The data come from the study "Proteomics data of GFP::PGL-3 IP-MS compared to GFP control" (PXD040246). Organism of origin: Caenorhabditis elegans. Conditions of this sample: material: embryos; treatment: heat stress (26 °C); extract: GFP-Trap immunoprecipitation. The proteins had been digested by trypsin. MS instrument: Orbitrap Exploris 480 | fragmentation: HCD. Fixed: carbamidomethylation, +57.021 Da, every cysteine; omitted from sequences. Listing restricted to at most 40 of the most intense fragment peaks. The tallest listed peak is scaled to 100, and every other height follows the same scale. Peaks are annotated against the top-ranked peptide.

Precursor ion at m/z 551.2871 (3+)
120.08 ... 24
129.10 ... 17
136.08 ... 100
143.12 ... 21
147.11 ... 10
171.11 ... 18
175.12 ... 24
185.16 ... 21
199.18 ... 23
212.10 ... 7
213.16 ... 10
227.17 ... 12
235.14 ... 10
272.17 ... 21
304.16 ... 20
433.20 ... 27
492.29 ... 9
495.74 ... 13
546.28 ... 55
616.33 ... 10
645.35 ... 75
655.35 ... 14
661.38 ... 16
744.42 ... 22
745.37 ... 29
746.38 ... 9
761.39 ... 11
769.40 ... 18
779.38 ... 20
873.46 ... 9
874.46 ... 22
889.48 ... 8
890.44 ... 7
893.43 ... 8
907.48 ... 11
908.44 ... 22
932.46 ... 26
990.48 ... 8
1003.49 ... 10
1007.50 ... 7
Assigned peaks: 175.12 y1 +R | 304.16 y2 +E | 433.20 y3 +E | 546.28 y4 +L | 645.35 y5 +V | 744.42 y6 +V | 907.48 y7 +Y | 616.33 b6 | 745.37 b7 +E | 908.44 b8 +Y | 1007.50 b9 +V | 889.48 y7-H2O | 990.48 b9-NH3 | 495.74 b9-NH3²⁺ | 143.12 int. GI-CO | 171.11 int. GI | 185.16 int. VL-CO | 213.16 int. VL | 136.08 immonium Y
Proposed sequence: DKTTGIEYVVLEER [near certain]
PTMs: none; Elemental formula: C72H118N18O26; Monoisotopic mass: 1650.8465 Da; Precursor error: -4.2 ppm; Explained intensity: 62%; Neutral mass: 1650.839 Da; Order not fixed by the main ion series: D1-I6